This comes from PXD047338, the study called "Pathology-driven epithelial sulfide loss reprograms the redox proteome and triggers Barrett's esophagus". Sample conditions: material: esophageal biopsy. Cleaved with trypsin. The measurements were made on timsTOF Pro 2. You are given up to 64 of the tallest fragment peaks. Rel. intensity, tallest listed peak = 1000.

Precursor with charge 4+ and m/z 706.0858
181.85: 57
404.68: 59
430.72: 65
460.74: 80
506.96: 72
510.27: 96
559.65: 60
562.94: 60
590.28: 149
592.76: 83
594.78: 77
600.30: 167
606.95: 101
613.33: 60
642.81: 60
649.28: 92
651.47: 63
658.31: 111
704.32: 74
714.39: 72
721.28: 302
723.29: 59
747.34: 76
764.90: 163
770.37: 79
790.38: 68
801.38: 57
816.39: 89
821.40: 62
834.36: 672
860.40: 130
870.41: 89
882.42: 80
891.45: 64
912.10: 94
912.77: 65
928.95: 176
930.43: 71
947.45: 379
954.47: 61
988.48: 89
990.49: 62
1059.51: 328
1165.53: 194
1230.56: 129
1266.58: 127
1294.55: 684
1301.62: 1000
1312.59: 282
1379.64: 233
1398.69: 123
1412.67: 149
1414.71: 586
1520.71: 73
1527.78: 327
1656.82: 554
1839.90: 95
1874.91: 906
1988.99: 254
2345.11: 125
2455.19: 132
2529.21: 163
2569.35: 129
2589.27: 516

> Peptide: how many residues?
24 residues.

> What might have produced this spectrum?
SM(+15.99)GGKEDLIW(+31.99)ELLNQAQEHFGKDK
Probability correct: 0.90
Other contenders: -

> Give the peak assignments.
430.72 y7(2+) | 642.81 y11-17(2+) | 704.32 b12(2+) | 721.28 b7 | 770.37 b8-64 | 834.36 b8 | 912.10 y23(3+) | 928.95 y15-18(2+) | 930.43 b9-17 | 947.45 b9 | 988.48 y8 | 1059.51 y9 | 1165.53 b10 | 1230.56 b11-64 | 1294.55 b11 | 1301.62 y11 | 1414.71 y12 | 1520.71 b13 | 1527.78 y13 | 1656.82 y14 | 1874.91 y15 | 2345.11 y19 | 2455.19 y20-18

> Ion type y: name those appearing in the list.
y7, y8, y9, y11, y12, y13, y14, y15, y19 and y23.

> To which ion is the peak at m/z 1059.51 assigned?
m/z: 1059.51 | Ion: y9 | Description: the last 9 residues (AQEHFGKDK), charge 1+

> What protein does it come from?
Serotransferrin (TF, P02787), residues 274 to 297.

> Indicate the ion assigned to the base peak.
m/z 1301.62: y11, the last 11 residues (NQAQEHFGKDK), charge 1+.